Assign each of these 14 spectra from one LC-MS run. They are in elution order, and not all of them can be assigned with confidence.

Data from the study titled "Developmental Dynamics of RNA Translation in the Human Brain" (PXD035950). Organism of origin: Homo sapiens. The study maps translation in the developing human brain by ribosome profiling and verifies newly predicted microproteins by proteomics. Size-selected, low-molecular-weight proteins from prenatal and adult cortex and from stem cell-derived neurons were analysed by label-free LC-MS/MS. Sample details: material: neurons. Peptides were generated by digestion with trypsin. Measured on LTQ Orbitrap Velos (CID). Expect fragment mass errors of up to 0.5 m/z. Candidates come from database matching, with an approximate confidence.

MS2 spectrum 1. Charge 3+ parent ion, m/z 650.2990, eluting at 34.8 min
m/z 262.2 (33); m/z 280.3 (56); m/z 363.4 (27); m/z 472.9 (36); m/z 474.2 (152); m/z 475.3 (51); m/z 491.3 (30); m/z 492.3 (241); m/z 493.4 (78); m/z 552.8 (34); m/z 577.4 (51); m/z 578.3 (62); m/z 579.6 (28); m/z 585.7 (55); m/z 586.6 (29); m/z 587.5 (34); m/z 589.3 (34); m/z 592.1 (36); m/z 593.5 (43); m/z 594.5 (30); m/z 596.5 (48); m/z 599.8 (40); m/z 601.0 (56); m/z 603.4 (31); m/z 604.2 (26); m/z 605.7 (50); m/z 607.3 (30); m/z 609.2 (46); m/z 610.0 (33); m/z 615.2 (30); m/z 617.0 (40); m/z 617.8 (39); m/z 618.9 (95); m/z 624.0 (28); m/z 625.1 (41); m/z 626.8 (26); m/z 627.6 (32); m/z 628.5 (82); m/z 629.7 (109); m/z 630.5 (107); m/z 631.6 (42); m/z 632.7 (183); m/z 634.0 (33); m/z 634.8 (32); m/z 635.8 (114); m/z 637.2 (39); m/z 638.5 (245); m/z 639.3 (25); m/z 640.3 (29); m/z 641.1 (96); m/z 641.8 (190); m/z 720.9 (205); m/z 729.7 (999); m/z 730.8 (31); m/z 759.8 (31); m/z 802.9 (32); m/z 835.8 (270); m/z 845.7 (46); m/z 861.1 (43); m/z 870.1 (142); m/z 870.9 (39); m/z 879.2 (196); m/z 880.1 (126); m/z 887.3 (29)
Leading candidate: IQHSITAQDHQPTPDSC(pam) (near certain)
Mods: propionamide on C17
Explained intensity: 43%
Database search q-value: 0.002
Fragment ions: [(280.3, "y(2)"), (474.2, "y(4)-H2O"), (475.3, "y(4)-H2O isotope"), (492.3, "y(4)"), (493.4, "y(4) isotope"), (635.8, "y(11)^2+"), (729.7, "b(13)^2+"), (835.8, "b(15)^2+"), (870.1, "b(16)-H2O^2+"), (879.2, "b(16)^2+")]

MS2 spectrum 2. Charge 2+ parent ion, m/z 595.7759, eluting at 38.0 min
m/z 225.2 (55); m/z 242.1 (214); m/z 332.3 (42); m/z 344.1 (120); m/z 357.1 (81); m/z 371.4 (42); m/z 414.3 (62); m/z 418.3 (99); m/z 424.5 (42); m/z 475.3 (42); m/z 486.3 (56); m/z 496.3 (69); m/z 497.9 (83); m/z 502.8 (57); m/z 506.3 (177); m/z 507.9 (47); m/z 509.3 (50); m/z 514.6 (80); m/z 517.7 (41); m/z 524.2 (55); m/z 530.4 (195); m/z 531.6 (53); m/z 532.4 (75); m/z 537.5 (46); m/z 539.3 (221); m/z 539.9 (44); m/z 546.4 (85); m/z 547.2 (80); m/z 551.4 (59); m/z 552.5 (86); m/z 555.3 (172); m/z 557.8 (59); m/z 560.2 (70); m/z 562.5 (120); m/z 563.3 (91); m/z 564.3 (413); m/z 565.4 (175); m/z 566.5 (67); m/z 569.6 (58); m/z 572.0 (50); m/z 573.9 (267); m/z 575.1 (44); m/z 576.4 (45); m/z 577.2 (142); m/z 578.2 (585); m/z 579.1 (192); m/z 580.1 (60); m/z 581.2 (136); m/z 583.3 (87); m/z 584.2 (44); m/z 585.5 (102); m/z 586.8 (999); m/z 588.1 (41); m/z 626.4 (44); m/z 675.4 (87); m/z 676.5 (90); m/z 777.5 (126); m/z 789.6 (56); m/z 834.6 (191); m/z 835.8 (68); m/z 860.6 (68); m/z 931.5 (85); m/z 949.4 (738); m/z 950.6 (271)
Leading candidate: IQDGPDFQDR (near certain)
Mods: none
Explained intensity: 40%
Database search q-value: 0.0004
Fragment ions: [(225.2, "b(2)-NH3"), (242.1, "b(2)"), (357.1, "b(3)"), (414.3, "b(4)"), (418.3, "y(3)"), (475.3, "y(8)^2+"), (539.3, "y(9)^2+"), (586.8, "precursor-H2O^2+"), (626.4, "b(6)"), (777.5, "y(6)"), (834.6, "y(7)"), (835.8, "y(7) isotope"), (931.5, "y(8)-H2O"), (949.4, "y(8)"), (950.6, "y(8) isotope")]

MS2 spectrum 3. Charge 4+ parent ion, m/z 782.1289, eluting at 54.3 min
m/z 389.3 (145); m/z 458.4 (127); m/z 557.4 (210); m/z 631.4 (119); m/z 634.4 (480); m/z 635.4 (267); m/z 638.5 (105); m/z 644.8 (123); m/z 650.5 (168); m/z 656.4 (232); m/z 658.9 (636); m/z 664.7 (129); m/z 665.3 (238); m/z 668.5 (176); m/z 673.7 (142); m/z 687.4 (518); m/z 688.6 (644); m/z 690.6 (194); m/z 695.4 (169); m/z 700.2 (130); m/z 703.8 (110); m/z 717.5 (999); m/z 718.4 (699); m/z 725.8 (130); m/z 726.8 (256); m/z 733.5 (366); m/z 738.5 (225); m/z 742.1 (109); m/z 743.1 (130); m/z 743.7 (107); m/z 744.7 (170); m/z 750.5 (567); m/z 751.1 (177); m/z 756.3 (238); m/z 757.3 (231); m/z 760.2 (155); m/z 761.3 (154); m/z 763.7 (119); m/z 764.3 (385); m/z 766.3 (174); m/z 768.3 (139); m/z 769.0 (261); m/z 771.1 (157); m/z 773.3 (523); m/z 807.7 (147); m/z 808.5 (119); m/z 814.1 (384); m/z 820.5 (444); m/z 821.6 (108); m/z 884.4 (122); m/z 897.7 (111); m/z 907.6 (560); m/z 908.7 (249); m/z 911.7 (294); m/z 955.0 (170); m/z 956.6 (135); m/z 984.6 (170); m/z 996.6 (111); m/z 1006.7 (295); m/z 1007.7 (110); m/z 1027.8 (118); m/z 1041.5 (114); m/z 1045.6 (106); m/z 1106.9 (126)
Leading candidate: DSRPAM(ox)APGSSHLGAPASTTTAADATPSGSLAR (long shot)
Fragment ions: [(687.4, "y(7)"), (814.1, "b(26)^3+"), (955.0, "b(20)^2+"), (1045.6, "y(11)")]

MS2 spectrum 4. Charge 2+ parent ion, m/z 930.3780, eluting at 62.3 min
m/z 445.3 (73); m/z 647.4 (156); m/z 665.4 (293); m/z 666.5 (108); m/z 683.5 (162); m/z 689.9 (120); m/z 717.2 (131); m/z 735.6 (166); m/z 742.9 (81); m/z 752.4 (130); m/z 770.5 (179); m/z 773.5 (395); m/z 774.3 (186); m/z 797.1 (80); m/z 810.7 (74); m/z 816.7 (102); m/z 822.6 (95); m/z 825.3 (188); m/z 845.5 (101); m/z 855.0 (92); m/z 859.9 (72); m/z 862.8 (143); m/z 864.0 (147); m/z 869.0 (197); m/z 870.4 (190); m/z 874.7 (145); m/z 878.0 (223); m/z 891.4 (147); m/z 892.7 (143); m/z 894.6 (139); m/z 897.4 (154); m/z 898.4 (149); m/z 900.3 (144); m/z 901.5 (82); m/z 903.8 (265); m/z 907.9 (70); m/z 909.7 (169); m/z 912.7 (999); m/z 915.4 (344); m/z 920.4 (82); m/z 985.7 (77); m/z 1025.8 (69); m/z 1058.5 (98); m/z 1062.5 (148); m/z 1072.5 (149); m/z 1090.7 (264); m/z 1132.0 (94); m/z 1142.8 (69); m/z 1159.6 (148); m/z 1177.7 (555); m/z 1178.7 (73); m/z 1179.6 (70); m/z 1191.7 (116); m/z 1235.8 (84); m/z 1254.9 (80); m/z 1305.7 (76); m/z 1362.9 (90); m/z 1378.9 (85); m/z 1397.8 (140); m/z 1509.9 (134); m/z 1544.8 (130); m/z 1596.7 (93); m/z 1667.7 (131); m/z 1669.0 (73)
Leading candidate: GGGGSFGYSYGGGSGGGFSASS (near certain)
Mods: none
Explained intensity: 21%
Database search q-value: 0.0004
Fragment ions: [(445.3, "b(6)-H2O"), (683.5, "b(8)"), (770.5, "b(9)"), (1090.7, "y(13)"), (1177.7, "y(14)"), (1178.7, "y(14) isotope"), (1191.7, "b(14)"), (1305.7, "b(16)"), (1362.9, "b(17)"), (1397.8, "y(16)"), (1509.9, "b(18)"), (1544.8, "y(17)"), (1596.7, "b(19)")]

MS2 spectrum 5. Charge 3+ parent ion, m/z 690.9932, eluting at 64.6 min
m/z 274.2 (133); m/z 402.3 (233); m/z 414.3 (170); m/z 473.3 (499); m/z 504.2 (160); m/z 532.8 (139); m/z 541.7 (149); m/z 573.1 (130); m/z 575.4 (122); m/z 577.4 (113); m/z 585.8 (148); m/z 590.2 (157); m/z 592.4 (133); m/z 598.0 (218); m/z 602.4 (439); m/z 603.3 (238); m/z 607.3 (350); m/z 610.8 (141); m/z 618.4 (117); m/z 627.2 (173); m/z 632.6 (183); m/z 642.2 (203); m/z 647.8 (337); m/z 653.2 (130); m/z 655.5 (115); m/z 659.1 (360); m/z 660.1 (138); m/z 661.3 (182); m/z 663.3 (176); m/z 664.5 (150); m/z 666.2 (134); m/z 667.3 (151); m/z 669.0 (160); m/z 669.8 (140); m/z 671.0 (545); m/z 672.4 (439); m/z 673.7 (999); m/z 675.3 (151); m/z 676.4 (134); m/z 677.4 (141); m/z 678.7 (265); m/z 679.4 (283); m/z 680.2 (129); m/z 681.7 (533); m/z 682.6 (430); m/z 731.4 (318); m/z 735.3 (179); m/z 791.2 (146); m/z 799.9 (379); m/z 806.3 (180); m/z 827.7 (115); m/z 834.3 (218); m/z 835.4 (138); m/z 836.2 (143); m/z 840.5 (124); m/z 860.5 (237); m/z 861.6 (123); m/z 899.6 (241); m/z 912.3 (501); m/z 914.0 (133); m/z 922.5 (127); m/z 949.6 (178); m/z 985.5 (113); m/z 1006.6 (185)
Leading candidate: TFN(deam)IKNDFTEEEEAQVR (toss-up) / TFNIKN(deam)DFTEEEEAQVR (toss-up)
Localization is not certain.
Fragment ions, taking the likeliest candidate: [(274.2, "y(2)"), (402.3, "y(3)"), (473.3, "y(4)"), (541.7, "b(9)^2+"), (577.4, "a(5)"), (602.4, "y(5)"), (671.0, "b(11)^2+"), (731.4, "y(6)"), (735.3, "b(12)^2+"), (799.9, "b(13)^2+"), (860.5, "y(7)"), (861.6, "y(7) isotope"), (899.6, "b(15)^2+"), (912.3, "y(15)^2+"), (985.5, "y(16)^2+")]

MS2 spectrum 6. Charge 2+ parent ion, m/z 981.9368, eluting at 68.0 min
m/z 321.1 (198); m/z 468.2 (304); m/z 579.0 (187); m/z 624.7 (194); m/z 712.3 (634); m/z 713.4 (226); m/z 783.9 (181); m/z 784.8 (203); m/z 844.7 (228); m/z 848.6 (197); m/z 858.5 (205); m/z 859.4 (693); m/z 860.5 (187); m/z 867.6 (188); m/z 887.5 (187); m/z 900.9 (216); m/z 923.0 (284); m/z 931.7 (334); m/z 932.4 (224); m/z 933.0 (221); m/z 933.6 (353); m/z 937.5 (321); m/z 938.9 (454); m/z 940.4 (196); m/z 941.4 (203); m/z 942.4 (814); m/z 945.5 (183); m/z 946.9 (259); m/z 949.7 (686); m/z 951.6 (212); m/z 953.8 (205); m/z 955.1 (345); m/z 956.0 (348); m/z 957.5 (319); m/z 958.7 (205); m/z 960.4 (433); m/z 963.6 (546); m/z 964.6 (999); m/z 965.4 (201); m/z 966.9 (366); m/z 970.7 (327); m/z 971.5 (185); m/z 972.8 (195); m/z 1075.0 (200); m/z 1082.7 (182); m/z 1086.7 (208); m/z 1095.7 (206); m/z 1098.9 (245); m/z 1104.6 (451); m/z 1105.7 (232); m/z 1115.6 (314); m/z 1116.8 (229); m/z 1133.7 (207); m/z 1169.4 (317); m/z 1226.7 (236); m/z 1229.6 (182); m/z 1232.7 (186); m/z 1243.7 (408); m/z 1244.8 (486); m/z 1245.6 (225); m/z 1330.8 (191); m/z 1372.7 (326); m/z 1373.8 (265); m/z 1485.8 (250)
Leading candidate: VM(ox)TELEQQQFDEFC(pam)K selected as M+1 (near certain)
Mods: oxidation on M2 and propionamide on C14
Explained intensity: 28%
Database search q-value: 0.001
Fragment ions: [(321.1, "y(2)"), (468.2, "y(3)"), (712.3, "y(5)"), (713.4, "y(5) isotope"), (858.5, "y(13)^2+"), (859.4, "y(6)"), (860.5, "y(6) isotope"), (957.5, "b(8)-H2O"), (972.8, "precursor-H2O^2+"), (1086.7, "b(9)-NH3"), (1115.6, "y(8)"), (1116.8, "y(8) isotope"), (1226.7, "y(9)-NH3"), (1232.7, "b(10)-H2O"), (1243.7, "y(9)"), (1372.7, "y(10)"), (1373.8, "y(10) isotope"), (1485.8, "y(11)")]

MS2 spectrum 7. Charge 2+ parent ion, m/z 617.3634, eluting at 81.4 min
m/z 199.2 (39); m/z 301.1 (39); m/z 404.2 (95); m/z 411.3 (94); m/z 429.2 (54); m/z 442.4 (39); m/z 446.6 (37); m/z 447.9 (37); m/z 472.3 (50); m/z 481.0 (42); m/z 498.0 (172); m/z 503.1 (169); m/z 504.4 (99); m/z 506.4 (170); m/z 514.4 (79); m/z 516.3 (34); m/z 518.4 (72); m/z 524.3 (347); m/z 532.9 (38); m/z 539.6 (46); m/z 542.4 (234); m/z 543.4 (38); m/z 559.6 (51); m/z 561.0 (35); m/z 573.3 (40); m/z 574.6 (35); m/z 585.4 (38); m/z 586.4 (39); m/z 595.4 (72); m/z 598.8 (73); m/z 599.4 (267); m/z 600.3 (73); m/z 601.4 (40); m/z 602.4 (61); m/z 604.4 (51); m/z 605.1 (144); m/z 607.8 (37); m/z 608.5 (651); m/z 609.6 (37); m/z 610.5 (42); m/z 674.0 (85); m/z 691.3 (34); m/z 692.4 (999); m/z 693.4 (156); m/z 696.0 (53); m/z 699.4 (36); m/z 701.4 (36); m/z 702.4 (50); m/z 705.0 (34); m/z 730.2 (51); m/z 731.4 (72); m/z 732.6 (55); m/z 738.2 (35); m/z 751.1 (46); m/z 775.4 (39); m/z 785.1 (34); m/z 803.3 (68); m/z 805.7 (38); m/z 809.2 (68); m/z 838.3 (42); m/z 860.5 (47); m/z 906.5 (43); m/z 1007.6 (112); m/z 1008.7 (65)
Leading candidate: ILTTIPGLSYR (near certain)
Mods: none
Explained intensity: 50%
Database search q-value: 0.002
Fragment ions: [(199.2, "a(2)"), (411.3, "b(4)-H2O"), (429.2, "b(4)"), (504.4, "y(9)^2+"), (514.4, "a(5)"), (524.3, "b(5)-H2O"), (542.4, "b(5)"), (543.4, "b(5) isotope"), (595.4, "y(5)"), (608.5, "precursor-H2O^2+"), (692.4, "y(6)"), (693.4, "y(6) isotope"), (906.5, "y(8)"), (1007.6, "y(9)"), (1008.7, "y(9) isotope")]

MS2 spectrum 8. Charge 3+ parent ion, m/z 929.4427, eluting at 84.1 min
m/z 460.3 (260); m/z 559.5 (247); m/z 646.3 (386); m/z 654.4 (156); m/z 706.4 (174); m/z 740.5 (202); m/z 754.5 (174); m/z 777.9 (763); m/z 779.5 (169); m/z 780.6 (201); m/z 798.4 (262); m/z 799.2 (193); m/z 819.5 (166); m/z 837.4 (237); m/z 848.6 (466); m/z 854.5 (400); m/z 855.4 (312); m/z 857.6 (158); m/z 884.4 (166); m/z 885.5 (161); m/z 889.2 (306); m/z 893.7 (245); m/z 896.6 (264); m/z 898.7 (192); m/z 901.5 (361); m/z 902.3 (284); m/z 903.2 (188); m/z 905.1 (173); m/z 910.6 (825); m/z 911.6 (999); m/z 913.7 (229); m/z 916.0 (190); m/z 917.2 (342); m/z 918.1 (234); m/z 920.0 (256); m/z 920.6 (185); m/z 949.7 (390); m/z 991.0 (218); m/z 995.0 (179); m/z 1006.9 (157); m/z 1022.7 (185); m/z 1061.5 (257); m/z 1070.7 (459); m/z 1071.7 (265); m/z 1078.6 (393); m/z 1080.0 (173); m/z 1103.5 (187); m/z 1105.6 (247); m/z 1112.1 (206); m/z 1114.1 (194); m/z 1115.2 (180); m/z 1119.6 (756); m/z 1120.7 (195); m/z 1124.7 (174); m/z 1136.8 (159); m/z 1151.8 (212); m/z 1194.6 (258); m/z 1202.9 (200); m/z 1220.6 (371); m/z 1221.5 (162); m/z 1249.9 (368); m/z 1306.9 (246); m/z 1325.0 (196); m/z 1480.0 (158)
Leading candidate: VTDYAEEKEIQ(deam)SSNLETAMSVIGDR (toss-up) / VTDYAEEKEIQSSNLETAMSVIGDR selected as M+1 (long shot) / VTDYAEEKEIQSSN(deam)LETAMSVIGDR (long shot)
Fragment ions, taking the likeliest candidate: [(460.3, "y(4)"), (559.5, "y(5)"), (646.3, "y(6)"), (740.5, "y(14)^2+"), (798.4, "b(14)^2+"), (848.6, "y(8)"), (896.6, "y(24)^3+"), (910.6, "b(16)-H2O^2+"), (949.7, "y(9)"), (1061.5, "y(10)-NH3"), (1078.6, "y(10)"), (1105.6, "b(20)-H2O^2+"), (1220.6, "b(22)^2+"), (1306.9, "b(24)^2+")]

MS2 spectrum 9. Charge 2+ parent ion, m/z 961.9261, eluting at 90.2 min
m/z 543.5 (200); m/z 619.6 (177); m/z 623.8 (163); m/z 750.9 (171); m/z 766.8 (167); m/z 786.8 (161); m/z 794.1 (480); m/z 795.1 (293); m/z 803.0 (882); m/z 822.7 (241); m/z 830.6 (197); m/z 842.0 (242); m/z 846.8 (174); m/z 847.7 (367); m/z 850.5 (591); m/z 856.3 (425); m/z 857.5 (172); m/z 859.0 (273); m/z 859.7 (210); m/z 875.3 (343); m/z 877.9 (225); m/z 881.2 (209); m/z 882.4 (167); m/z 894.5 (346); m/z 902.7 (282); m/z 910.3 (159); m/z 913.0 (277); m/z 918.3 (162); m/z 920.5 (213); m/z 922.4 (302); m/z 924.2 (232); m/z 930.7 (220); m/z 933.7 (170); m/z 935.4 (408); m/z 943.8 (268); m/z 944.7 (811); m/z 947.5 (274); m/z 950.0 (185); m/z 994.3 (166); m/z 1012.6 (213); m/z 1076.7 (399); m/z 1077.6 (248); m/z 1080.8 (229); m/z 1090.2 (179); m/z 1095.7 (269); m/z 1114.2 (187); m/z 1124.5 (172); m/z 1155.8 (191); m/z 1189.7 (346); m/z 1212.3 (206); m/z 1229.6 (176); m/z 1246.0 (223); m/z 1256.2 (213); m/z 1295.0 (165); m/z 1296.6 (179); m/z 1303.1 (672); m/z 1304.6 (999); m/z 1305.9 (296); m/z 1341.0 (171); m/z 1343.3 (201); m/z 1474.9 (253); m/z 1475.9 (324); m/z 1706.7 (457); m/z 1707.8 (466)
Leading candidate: M(ox)HDYDGNNLLDGLELST (toss-up)
Fragment ions: [(619.6, "y(6)"), (847.7, "y(8)"), (902.7, "b(16)^2+"), (1076.7, "b(9)"), (1077.6, "b(9) isotope"), (1189.7, "b(10)"), (1246.0, "y(12)"), (1304.6, "b(11)"), (1474.9, "b(13)")]

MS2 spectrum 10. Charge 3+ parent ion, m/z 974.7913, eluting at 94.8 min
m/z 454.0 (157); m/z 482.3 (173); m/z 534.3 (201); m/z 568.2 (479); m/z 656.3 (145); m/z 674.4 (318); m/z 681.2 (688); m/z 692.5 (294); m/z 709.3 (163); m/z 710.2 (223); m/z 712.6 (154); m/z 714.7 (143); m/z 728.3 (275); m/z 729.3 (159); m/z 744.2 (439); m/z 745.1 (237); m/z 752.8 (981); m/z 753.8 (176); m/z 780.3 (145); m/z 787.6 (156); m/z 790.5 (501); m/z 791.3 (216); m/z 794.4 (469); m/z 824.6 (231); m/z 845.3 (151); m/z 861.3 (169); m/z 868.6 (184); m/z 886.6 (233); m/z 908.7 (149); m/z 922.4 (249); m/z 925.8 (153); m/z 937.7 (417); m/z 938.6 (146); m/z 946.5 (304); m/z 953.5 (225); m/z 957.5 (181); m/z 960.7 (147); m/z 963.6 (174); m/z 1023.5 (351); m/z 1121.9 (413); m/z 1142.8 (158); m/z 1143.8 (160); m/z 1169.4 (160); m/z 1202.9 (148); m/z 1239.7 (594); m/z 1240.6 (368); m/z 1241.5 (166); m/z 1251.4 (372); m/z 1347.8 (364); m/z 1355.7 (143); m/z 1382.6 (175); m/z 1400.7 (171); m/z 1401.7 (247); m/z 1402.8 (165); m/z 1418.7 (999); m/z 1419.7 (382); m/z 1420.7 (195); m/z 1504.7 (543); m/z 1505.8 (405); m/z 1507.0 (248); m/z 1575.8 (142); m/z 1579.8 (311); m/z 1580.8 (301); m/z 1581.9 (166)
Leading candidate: not identified

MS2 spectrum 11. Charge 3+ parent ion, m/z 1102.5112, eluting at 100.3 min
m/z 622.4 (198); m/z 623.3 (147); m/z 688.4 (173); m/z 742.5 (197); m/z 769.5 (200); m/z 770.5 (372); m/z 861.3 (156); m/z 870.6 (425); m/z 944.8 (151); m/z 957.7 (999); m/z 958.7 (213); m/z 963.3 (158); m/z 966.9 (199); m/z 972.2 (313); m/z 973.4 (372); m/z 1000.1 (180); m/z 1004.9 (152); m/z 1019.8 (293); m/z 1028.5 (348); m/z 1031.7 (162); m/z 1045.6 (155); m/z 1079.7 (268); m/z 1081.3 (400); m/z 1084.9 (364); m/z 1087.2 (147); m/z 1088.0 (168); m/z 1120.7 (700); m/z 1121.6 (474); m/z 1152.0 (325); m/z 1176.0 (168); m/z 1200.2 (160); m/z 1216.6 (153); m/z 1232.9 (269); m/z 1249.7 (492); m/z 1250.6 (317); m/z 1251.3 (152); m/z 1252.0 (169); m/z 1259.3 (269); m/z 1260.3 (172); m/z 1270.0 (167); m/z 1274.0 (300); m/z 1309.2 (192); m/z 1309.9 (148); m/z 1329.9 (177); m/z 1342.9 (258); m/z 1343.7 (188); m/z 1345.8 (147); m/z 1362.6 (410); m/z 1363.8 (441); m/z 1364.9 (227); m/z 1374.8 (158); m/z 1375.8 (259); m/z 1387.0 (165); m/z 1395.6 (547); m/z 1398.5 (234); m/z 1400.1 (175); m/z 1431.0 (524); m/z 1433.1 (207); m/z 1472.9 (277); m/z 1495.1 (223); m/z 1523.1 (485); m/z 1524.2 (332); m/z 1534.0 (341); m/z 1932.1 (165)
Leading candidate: M(ox)IGQATAADQEKN(deam)PEGDGLLEYSTFNFWR (toss-up) / M(ox)IGQATAADQ(deam)EKNPEGDGLLEYSTFNFWR (long shot) / M(ox)IGQATAADQEKNPEGDGLLEYSTFN(deam)FWR (long shot)
Localization is not certain.
Fragment ions, taking the likeliest candidate: [(622.4, "y(4)"), (688.4, "b(13)^2+"), (742.5, "b(8)-H2O"), (769.5, "y(5)"), (870.6, "y(6)"), (957.7, "y(7)"), (958.7, "y(7) isotope"), (1084.9, "b(21)-H2O^2+"), (1120.7, "y(8)"), (1121.6, "y(8) isotope"), (1152.0, "y(19)^2+"), (1249.7, "y(9)"), (1250.6, "y(9) isotope"), (1274.0, "y(21)^2+"), (1309.2, "y(22)^2+"), (1342.9, "b(25)^2+"), (1345.8, "y(10)-NH3"), (1362.6, "y(10)"), (1375.8, "b(13)"), (1395.6, "y(24)^2+"), (1400.1, "b(26)^2+"), (1431.0, "y(25)^2+"), (1472.9, "b(14)"), (1495.1, "y(26)^2+"), (1523.1, "y(27)^2+")]

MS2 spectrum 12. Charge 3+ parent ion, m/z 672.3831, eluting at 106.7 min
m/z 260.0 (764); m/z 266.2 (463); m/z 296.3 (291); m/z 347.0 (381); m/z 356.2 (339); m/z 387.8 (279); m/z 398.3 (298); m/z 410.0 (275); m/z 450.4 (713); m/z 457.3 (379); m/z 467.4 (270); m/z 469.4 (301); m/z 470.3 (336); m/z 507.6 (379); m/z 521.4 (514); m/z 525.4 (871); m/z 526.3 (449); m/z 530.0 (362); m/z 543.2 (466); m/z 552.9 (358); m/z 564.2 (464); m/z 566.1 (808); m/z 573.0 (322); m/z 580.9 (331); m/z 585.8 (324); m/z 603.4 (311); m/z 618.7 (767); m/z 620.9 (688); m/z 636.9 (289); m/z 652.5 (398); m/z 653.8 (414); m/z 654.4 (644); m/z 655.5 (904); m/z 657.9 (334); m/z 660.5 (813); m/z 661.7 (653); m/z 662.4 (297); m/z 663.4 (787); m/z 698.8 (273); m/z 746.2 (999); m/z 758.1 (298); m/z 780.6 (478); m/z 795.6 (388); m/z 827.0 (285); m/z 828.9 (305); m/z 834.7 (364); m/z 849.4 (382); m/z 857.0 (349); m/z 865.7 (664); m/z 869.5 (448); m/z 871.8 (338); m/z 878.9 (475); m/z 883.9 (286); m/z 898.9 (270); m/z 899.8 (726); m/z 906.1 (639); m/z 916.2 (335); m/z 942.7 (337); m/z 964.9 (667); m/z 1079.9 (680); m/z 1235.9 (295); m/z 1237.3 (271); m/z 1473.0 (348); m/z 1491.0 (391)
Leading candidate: ALAAVLLQALDRPASPPAPSG (likely)
Fragment ions: [(398.3, "a(5)"), (525.4, "y(6)"), (618.7, "y(13)^2+ or b(12)^2+"), (652.5, "b(7)"), (746.2, "b(15)^2+"), (780.6, "y(9) or b(8)"), (795.6, "y(16)^2+"), (878.9, "b(18)^2+"), (916.2, "y(19)^2+"), (964.9, "b(10)"), (1079.9, "b(11)"), (1235.9, "b(12) or y(13)"), (1491.0, "b(15)")]

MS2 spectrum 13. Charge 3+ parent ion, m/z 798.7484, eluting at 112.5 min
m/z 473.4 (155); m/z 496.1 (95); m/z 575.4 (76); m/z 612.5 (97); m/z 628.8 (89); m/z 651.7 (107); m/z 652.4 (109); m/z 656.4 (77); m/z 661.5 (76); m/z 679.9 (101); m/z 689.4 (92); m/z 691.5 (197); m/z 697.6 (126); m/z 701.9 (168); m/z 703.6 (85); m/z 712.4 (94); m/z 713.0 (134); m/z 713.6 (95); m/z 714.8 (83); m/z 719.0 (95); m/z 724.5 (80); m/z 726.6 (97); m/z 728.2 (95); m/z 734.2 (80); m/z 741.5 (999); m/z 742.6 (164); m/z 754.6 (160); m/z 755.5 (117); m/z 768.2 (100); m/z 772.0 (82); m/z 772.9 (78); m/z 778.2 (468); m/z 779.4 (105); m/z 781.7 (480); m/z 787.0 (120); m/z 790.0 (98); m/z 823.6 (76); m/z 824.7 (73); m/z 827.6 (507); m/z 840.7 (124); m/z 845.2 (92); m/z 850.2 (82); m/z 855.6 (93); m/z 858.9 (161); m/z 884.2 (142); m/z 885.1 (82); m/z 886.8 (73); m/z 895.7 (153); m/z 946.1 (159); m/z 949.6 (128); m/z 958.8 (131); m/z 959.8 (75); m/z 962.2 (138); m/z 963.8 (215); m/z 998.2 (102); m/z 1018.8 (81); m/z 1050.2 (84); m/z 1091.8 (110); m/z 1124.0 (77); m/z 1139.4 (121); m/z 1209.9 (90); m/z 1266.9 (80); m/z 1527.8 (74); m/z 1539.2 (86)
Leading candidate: LDQILLN(deam)GNNITMLVPGGEGPEV (long shot) / LDQ(deam)ILLNGNNITMLVPGGEGPEV (long shot) / LDQILLNGNN(deam)ITMLVPGGEGPEV (long shot)
Localization is not certain.
Fragment ions, taking the likeliest candidate: [(712.4, "b(13)-H2O^2+"), (741.5, "y(8)"), (742.6, "y(8) isotope"), (778.2, "b(14)^2+"), (827.6, "b(15)^2+"), (895.7, "b(17)-H2O^2+"), (1139.4, "b(22)^2+")]

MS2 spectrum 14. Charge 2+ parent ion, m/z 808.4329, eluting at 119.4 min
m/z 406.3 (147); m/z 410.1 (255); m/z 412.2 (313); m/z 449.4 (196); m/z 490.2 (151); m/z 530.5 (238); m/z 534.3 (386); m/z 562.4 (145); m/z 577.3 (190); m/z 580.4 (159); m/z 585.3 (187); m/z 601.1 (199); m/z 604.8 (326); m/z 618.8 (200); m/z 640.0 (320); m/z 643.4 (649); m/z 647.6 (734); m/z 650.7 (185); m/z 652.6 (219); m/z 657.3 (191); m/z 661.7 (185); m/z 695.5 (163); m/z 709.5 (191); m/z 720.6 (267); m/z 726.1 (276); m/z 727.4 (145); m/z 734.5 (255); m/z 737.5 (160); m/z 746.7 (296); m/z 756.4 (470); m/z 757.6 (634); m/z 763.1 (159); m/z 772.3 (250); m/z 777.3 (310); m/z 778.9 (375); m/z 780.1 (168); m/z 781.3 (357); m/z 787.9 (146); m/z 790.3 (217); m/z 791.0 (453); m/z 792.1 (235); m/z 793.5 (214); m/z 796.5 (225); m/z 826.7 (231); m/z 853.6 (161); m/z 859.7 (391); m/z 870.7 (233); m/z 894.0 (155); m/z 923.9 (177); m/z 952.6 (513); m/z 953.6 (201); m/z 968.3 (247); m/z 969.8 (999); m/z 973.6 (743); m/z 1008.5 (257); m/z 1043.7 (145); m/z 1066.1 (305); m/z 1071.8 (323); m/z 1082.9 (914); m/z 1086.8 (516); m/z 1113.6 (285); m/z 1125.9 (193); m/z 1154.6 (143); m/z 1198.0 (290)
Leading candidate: GFDPLLNLVLDGTIE (near certain)
Mods: none
Explained intensity: 38%
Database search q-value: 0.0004
Fragment ions: [(530.5, "b(5)"), (534.3, "y(5)"), (643.4, "b(6)"), (647.6, "y(6)"), (746.7, "y(7)"), (757.6, "b(7)"), (853.6, "b(8)-NH3"), (859.7, "y(8)"), (870.7, "b(8)"), (969.8, "b(9)"), (973.6, "y(9)"), (1082.9, "b(10)"), (1086.8, "y(10)"), (1198.0, "b(11)")]